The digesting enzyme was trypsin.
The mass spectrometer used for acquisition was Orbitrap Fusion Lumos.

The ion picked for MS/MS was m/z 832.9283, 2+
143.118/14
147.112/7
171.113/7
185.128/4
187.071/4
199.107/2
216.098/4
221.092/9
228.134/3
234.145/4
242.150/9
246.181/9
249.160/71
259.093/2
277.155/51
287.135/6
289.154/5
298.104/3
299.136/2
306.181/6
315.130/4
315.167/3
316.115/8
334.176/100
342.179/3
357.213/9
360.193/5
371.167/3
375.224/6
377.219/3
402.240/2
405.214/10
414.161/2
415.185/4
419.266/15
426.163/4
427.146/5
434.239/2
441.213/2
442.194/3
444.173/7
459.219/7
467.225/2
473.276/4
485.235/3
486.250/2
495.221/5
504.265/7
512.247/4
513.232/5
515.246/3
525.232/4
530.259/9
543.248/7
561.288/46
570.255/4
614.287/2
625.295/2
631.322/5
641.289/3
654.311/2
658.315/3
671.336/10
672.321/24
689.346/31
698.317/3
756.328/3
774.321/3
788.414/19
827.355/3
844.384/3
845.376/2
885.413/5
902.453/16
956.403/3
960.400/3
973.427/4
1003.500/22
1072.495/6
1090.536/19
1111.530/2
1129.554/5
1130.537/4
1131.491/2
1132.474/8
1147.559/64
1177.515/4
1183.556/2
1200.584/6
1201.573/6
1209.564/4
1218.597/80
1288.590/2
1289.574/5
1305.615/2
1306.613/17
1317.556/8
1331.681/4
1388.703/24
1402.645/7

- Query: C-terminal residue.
  Lysine, symbol K.

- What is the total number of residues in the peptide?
  Length: 16 residues.

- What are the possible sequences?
  LYGIAGSTNVQGEEVK [almost certain]

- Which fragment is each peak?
  143.12 int. GI-CO, 147.11 y1, 171.11 int. GI, 185.13 int. IA, 187.07 int. GE, 216.10 int. TN, 221.09 int. YG, 228.13 int. VQ, 242.15 int. GIA, 246.18 y2, 249.16 a2, 259.09 int. EE, 277.16 b2, 298.10 int. GEE-H2O, 306.18 a3, 315.13 int. QGE, 315.17 int. TNV, 316.12 int. GEE, 334.18 b3, 342.18 int. NVQ, 357.21 y3-H2O, 375.22 y3, 405.21 int. YGIA, 415.19 int. GEEV, 444.17 int. QGEE, 504.27 y4, 561.29 y5, 671.34 y6-H2O, 672.32 y6-NH3, 689.35 y6, 788.41 y7, 902.45 y8, 1003.50 y9, 1090.54 y10, 1129.55 y11-H2O, 1130.54 y11-NH3, 1147.56 y11, 1200.58 y12-H2O, 1201.57 y12-NH3, 1218.60 y12, 1331.68 y13, 1388.70 y14, 1402.65 b14-NH3